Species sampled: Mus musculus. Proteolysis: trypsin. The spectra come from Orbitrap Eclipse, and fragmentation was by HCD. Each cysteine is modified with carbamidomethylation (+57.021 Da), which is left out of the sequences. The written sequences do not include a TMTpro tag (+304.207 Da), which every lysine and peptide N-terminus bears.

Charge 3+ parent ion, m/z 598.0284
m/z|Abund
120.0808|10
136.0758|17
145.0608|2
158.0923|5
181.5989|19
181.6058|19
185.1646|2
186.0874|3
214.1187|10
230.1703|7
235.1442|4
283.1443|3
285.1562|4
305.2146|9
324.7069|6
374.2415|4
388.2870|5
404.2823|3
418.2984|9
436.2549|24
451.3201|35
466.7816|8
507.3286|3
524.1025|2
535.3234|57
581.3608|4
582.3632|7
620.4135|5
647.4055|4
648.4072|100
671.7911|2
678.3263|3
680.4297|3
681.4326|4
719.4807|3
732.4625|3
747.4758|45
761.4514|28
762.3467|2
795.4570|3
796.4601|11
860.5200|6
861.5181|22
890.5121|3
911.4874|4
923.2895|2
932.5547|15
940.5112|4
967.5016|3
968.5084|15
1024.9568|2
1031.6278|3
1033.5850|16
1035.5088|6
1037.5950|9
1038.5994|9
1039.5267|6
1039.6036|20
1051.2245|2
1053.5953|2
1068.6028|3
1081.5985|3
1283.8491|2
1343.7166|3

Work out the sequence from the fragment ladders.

The precursor's neutral mass is 1791.063 Da, given m/z 598.0284 and charge 3+.

y ladder as read from the C-terminus, with water plus a proton (19.018) as the base:
y1 451.3201: +432.3023 = K(+304.21)
y3 761.4514: +310.1313 = a gap consistent with F + Y
y4 860.5200: +99.0686 = V
Delta (MH+ - last y): 931.55 = a gap of unknown composition

Series: b; read from: N-terminus; start: a proton (1.007):
b1 436.2549: +435.2476 = M with the terminal +304.21
b2 535.3234: +99.0685 = V
b3 648.4072: +113.0838 = L/I
b4 747.4758: +99.0686 = V
b5 861.5181: +114.0423 = N
b6 932.5547: +71.0366 = A
b7 1031.6278: +99.0731 = V
Subtracting water and the last b ion from MH+: 742.43 = a gap of unknown composition

Partial sequence: MVLVNAV[310.1313 Da]K. L = Leu or Ile.

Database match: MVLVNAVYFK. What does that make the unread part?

YF accounts for the 310.1313 gap (calc. 310.132).
Whole peptide: calculated 1791.061 Da, measured 1791.063.

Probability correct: 0.99
What each peak is: imm F 120.0808; imm Y 136.0758; int(NA-CO) 158.0923; int(NA) 186.0874; int(VN) 214.1187; int(VNA) 285.1562; whole tag 305.2146; b1 436.2549; y1 451.3201; a2 507.3286; b2 535.3234; y2-NH3 581.3608; a3 620.4135; b3 648.4072; a4 719.4807; b4 747.4758; y3 761.4514; y4 860.5200; b5 861.5181; b6 932.5547; b7 1031.6278